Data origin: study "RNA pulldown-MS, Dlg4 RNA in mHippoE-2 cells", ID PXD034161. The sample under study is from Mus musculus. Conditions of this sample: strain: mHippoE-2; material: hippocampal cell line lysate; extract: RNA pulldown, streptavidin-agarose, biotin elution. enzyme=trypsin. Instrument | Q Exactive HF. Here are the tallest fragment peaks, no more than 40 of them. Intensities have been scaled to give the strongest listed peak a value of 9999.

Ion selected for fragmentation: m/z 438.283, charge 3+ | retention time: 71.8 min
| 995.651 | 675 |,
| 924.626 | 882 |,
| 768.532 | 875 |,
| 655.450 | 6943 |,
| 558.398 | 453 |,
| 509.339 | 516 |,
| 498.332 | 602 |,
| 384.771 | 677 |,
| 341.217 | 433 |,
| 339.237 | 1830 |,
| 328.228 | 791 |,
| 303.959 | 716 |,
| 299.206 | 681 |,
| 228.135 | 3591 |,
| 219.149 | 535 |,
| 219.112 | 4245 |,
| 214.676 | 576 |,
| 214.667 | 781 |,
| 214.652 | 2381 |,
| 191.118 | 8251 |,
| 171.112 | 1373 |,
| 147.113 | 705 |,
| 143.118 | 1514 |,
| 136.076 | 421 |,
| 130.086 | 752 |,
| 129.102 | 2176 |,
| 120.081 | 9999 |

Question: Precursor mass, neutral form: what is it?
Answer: Computed: 1311.827 Da. Method: (m/z − 1.00728) × 3.

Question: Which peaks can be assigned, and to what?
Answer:
147.113 y1 +K
558.398 y5
655.450 y6 +P
328.228 y6^2
768.532 y7 +L
384.771 y7^2
924.626 y9 +GV
995.651 y10 +A
498.332 y10^2
219.112 b2 +AF
129.102 y1-H2O
130.086 y1-NH3
299.206 y3-H2O
191.118 a2
143.118 int(VA-CO)
171.112 int(VA)
228.135 int(VAG)
339.237 int(PLK)
341.217 int(AGVL)
120.081 imm F

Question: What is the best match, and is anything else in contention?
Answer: AFVAGVLPLKVAK
ID confidence: 99%

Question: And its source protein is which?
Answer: RNA 3'-terminal phosphate cyclase (RtcA, Q9D7H3), residues 196 to 208.

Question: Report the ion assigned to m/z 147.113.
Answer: Peak at m/z 147.113, assigned y1: the last residue (K), charge 1+.